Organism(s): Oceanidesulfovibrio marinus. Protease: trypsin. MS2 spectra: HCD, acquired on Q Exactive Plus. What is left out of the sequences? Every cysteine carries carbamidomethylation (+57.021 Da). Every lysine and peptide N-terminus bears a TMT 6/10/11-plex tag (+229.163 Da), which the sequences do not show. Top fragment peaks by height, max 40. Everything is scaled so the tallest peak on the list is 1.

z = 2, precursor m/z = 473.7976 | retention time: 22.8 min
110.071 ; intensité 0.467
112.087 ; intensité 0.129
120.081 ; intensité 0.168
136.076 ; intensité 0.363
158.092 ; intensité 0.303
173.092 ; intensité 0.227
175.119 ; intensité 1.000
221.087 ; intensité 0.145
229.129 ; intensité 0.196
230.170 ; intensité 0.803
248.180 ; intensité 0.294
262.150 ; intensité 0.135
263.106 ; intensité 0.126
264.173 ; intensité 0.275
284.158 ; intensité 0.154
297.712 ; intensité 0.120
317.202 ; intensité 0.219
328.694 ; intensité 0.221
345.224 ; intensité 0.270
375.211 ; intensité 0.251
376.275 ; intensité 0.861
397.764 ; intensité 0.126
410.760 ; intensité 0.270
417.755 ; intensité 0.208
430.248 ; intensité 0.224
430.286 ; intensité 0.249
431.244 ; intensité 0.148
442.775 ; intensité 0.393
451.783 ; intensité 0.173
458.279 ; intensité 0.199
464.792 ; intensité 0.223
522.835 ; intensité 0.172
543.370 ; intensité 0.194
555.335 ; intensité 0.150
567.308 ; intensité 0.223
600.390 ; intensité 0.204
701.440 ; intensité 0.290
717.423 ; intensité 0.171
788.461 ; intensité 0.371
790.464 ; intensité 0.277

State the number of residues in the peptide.
Residue count: 7.

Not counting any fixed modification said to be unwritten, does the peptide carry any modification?
No modification to report.

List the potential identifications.
SILGTAR (0.99)

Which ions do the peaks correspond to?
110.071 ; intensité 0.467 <none>
112.087 ; intensité 0.129 <imm. R-NH3>
120.081 ; intensité 0.168 <none>
136.076 ; intensité 0.363 <none>
158.092 ; intensité 0.303 <y1-NH3+>
173.092 ; intensité 0.227 <none>
175.119 ; intensité 1.000 <y1+>
221.087 ; intensité 0.145 <none>
229.129 ; intensité 0.196 <y2-NH3+>
230.170 ; intensité 0.803 <tag ion>
248.180 ; intensité 0.294 <none>
262.150 ; intensité 0.135 <none>
263.106 ; intensité 0.126 <none>
264.173 ; intensité 0.275 <none>
284.158 ; intensité 0.154 <none>
297.712 ; intensité 0.120 <none>
317.202 ; intensité 0.219 <b1+>
328.694 ; intensité 0.221 <none>
345.224 ; intensité 0.270 <none>
375.211 ; intensité 0.251 <none>
376.275 ; intensité 0.861 <none>
397.764 ; intensité 0.126 <none>
410.760 ; intensité 0.270 <none>
417.755 ; intensité 0.208 <none>
430.248 ; intensité 0.224 <none>
430.286 ; intensité 0.249 <b2+>
431.244 ; intensité 0.148 <none>
442.775 ; intensité 0.393 <none>
451.783 ; intensité 0.173 <none>
458.279 ; intensité 0.199 <none>
464.792 ; intensité 0.223 <precursor-H2O++>
522.835 ; intensité 0.172 <none>
543.370 ; intensité 0.194 <b3+>
555.335 ; intensité 0.150 <none>
567.308 ; intensité 0.223 <none>
600.390 ; intensité 0.204 <b4+>
701.440 ; intensité 0.290 <b5+>
717.423 ; intensité 0.171 <none>
788.461 ; intensité 0.371 <none>
790.464 ; intensité 0.277 <none>

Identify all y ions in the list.
y1.

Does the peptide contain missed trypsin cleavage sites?
There are none.

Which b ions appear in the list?
b1, b2, b3, b4 and b5.